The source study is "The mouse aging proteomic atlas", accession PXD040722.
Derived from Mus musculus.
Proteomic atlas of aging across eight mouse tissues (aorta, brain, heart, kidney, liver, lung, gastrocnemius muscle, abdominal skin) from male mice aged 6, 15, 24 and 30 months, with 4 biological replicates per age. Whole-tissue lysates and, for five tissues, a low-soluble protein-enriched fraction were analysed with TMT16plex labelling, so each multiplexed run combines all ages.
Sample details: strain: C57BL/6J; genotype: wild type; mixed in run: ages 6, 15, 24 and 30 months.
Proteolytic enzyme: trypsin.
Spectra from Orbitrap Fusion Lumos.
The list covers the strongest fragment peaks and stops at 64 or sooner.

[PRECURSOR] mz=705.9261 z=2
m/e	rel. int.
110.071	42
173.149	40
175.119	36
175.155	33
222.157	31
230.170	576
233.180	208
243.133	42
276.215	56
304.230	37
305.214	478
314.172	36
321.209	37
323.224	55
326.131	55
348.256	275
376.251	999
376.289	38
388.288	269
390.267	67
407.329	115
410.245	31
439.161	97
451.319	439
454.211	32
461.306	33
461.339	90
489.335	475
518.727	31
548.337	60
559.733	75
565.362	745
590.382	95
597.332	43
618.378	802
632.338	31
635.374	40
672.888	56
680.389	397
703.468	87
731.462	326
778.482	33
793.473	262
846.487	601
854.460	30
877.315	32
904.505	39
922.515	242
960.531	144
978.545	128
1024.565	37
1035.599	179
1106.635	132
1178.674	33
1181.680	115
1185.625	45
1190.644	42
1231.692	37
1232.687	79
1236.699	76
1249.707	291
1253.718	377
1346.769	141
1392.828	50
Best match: [TMTpro]-AIEIDNK[TMTpro] [firm, 99%]
Monoisotopic mass: 1409.8375 Da
Precursor mass error: +0.1 ppm
Intensity explained: 64%
Cleavages seen: 6 of 6
Observed mass: 1409.838 Da
Ion assignments:
| m/z | ion |
|---|---|
| 243.133 | internal IE |
| 305.214 | tag ion |
| 348.256 | a1 |
| 376.251 | b1 |
| 451.319 | y1 |
| 461.339 | a2 |
| 489.335 | b2 |
| 548.337 | y2-NH3 |
| 565.362 | y2 |
| 590.382 | a3 |
| 618.378 | b3 |
| 680.389 | y3 |
| 703.468 | a4 |
| 731.462 | b4 |
| 793.473 | y4 |
| 846.487 | b5 |
| 904.505 | y5-H2O |
| 922.515 | y5 |
| 960.531 | b6 |
| 1035.599 | y6 |